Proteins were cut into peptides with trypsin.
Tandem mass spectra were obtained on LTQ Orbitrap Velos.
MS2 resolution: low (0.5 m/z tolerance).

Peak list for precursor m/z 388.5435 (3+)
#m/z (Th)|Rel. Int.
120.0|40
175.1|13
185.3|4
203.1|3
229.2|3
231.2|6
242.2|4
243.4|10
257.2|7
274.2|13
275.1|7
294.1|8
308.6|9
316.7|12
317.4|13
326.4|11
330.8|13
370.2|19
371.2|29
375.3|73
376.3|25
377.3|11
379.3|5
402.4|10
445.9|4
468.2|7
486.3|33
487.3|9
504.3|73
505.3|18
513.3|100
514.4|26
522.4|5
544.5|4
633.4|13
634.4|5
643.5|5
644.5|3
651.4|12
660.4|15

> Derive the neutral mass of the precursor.
Neutral mass = 3 × (m/z − 1.00728) = 1162.609 Da.

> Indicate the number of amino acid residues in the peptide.
Its length is 9 residues.

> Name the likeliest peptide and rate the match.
{"RLDQFETVR": "99%"}

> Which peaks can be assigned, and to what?
120.0	imm. F
175.1	y1
242.2	a2
274.2	y2
317.4	y5-H2O 2+
326.4	y5 2+
330.8	b5 2+
375.3	y3
376.3	y3 isotope
445.9	b7 2+
504.3	y4 or y8 2+
513.3	b4
514.4	b4 isotope
633.4	y5-H2O
651.4	y5
660.4	b5